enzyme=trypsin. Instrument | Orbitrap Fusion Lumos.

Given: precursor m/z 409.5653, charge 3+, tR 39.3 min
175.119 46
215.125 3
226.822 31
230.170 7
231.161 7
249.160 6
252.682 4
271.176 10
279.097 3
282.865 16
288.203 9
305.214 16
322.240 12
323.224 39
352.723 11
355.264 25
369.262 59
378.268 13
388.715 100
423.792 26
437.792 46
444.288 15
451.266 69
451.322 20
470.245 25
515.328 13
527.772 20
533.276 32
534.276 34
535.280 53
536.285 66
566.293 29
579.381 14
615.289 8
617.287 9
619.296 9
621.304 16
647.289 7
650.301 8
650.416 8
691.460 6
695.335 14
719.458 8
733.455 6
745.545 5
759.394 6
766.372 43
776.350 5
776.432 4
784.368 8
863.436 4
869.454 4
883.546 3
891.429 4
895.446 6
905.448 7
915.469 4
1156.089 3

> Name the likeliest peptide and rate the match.
  [TMTpro]-RAEDYLR	0.99

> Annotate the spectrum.
y_1 (175.119), b_1^2+ (231.161), y_2-NH3 (271.176), y_2 (288.203), cleaved tag (305.214), b_4^2+ (388.715), y_3 (451.266), b_5^2+ (470.245), b_2-NH3 (515.328), y_4 (566.293), y_5 (695.335), b_4-NH3 (759.394), y_6 (766.372)

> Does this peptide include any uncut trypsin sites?
1 in total, after R1.

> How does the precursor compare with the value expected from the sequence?
The calculated m/z is 409.5653, so the error is +0.1 ppm.